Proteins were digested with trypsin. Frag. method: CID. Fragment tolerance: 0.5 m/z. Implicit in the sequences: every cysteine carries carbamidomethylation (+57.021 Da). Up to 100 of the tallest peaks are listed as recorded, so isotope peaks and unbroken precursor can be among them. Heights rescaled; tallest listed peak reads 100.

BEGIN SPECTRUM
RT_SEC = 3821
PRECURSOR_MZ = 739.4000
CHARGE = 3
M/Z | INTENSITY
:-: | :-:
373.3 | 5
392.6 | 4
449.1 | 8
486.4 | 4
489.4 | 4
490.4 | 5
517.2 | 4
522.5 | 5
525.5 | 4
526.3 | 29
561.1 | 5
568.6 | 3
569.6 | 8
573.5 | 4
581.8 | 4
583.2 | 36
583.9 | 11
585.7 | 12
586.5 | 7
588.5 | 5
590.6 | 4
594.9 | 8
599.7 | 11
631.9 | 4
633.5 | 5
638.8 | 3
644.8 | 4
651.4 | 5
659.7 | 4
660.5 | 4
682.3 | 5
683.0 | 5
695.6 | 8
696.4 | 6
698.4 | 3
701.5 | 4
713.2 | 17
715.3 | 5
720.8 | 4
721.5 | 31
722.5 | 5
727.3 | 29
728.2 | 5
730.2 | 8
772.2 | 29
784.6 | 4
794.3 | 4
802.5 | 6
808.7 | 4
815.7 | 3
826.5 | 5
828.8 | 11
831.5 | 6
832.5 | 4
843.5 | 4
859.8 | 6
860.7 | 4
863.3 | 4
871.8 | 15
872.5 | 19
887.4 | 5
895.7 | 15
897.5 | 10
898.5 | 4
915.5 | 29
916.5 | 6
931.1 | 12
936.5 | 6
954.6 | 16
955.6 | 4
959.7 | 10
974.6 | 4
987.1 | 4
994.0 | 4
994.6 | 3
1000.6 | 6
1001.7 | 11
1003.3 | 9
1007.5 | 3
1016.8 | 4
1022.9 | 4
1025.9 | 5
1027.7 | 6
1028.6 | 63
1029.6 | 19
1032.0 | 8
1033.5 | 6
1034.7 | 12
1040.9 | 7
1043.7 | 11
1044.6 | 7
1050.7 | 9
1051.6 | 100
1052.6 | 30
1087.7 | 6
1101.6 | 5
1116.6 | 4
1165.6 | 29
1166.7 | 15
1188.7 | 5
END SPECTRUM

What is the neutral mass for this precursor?
Applying (m/z − 1.00728) × 3 yields 2215.178 Da.

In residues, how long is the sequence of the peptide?
The peptide is 22 residues long.

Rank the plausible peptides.
1) R(+10)SGLNYTILHPGALTNAAGSGK(+8) (0.99)

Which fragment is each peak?
y(12)++ 526.3
b(10)++ 583.2
b(11)++ 631.9
b(7)+ 802.5
y(9)+ 826.5
b(17)++ 895.7
y(10)+ 897.5
b(8)+ 915.5
b(8)+ isotope 916.5
b(18)++ 931.1
y(11)+ 954.6
y(11)+ isotope 955.6
b(19)++ 959.7
b(20)++ 1003.3
b(9)+ 1028.6
b(9)+ isotope 1029.6
y(12)+ 1051.6
y(12)+ isotope 1052.6
b(10)+ 1165.6
b(10)+ isotope 1166.7
y(13)+ 1188.7

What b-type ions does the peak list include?
b7, b8, b9, b10, b11, b17, b18, b19 and b20.

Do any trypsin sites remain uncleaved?
No, none.

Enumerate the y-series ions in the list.
y9, y10, y11, y12 and y13.